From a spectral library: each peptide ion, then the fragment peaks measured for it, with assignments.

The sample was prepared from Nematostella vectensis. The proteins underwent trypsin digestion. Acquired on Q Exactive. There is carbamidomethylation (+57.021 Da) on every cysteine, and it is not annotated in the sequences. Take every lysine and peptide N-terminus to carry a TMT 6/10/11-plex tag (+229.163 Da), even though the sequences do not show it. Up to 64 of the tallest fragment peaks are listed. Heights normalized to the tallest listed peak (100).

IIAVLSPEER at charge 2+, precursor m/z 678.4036
101.070 3
102.054 5 imm(E)
110.071 13
112.086 6 imm(R-17)
116.069 4
120.079 25
133.041 5
136.074 4
158.090 7 y1-17
158.134 4
175.117 65 y1
176.157 13
188.157 8
199.105 4 int. PE-28
227.100 9 int. PE
230.167 100 whole tag
248.178 10
269.121 7
284.193 3 int. IAV
286.147 4 y2-18
304.158 52 y2
315.255 38 a1
343.250 62 b1
345.193 21
356.141 8 int. PEE
376.271 12
428.339 4 a2
430.281 6
456.333 28 b2
458.276 12
470.217 4
489.354 3
495.214 4
513.224 19 y4-17
527.369 41 b3
530.250 8 y4
598.441 4 a4
600.256 5 y5-17
603.395 6
617.280 10 y5
626.436 43 b4
646.343 4
654.393 5
661.382 4
663.393 4
702.461 4
730.363 12 y6
739.518 28 b5
777.381 3
808.539 6 b6-18
826.549 25 b6
829.430 12 y7
867.502 3
898.581 13
900.467 33 y8
927.484 7
1013.551 54 y9
1026.551 3
1052.642 9 b8
1126.627 14
1174.585 4
1180.645 6
1197.667 37
1337.773 4
Assignment confidence: very high

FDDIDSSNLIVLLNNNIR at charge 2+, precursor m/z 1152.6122
110.070 5
120.079 4 imm(F)
158.090 4 y1-17
158.134 4
175.117 31 y1
176.157 13
188.157 9
229.090 6 int. NN
230.167 86 whole tag
345.193 6
349.239 13 a1
359.209 6
376.271 15
377.234 20 b1
385.214 6 y3-17
402.241 5 y3
420.276 4
472.289 4
492.259 47 b2
499.256 5 y4-17
510.269 5
516.281 7 y4
535.302 6
606.280 4
607.285 100 b3
613.298 8 y5-17
618.793 16
630.324 13 y5
675.335 7
720.368 15 b4
724.868 5
743.406 18 y6
763.407 4
835.392 59 b5
856.489 26 y7
922.420 9 b6
955.556 25 y8
984.560 8
991.438 4 b7-18
1009.455 6 b7
1068.640 16 y9
1105.483 4 b8-18
1119.595 5
1123.496 27 b8
1181.722 8 y10
1208.582 7 a9
1236.579 30 b9
1295.761 10 y11
1349.660 25 b10
1382.793 12 y12
1448.729 22 b11
1451.811 4 y13-18
1469.825 61 y13
1479.807 4
1561.809 9 b12
1584.853 22 y14
1697.932 33 y15
1812.957 21 y16
1927.986 11 y17
2075.035 5
2129.063 6
2146.081 10
2147.085 26
2286.202 19
Assignment confidence: very high